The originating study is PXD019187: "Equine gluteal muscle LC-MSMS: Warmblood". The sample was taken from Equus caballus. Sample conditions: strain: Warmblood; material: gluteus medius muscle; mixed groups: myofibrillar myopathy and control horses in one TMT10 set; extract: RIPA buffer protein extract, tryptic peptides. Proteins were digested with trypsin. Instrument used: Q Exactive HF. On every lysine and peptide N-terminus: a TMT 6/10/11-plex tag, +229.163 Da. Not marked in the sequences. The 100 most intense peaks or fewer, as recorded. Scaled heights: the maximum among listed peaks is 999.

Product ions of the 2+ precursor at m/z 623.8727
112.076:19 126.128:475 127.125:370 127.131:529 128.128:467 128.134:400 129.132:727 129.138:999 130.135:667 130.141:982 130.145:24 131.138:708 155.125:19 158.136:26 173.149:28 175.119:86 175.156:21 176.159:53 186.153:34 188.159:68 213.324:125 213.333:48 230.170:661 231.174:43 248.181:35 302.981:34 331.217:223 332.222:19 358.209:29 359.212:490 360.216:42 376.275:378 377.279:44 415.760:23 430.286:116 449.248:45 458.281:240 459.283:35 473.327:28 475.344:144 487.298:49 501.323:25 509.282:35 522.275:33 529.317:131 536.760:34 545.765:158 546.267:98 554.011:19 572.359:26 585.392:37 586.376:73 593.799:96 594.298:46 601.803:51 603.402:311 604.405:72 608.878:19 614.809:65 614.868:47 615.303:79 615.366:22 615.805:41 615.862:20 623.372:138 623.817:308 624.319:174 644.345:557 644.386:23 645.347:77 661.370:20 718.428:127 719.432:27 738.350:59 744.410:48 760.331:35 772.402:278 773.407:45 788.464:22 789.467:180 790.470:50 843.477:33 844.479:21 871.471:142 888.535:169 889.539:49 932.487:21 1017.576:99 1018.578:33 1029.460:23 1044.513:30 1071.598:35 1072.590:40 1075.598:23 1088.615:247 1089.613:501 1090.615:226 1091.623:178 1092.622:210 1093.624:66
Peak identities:
mz,ion
376.275,y1 +K
475.344,y2 +V
603.402,y3 +Q
718.428,y4 +D
789.467,y5 +A
888.535,y6 +V
359.212,b1 +E
458.281,b2 +V
529.317,b3 +A
644.345,b4 +D
772.402,b5 +Q
871.471,b6 +V
585.392,y3-H2O
586.376,y3-NH3
331.217,a1
430.286,a2
501.323,a3
744.410,a5
843.477,a6
614.868,parent-H2O 2+
230.170,cleaved tag
126.128,reporter ion
127.125,reporter ion
127.131,reporter ion
128.128,reporter ion
128.134,reporter ion
129.132,reporter ion
129.138,reporter ion
130.135,reporter ion
130.141,reporter ion
130.145,reporter ion
131.138,reporter ion
231.174,cleaved tag 13C
332.222,a1 13C
360.216,b1 13C
377.279,y1 13C
459.283,b2 13C
604.405,y3 13C
615.366,parent-H2O 2+ 13C
615.862,parent-H2O 2+ 13C2
645.347,b4 13C
719.432,y4 13C
773.407,b5 13C
790.470,y5 13C
844.479,a6 13C
889.539,y6 13C
Hits: {"EVADQVK": "99%"}
Modified residues: only the fixed ones | Chemical formula: C49[13C]8H97N11[15N]2O17 | Cleavages seen: 6 of 6 | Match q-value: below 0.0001 | Protein: protein deglycase (PARK7, F6WPB4) | Location: 195-201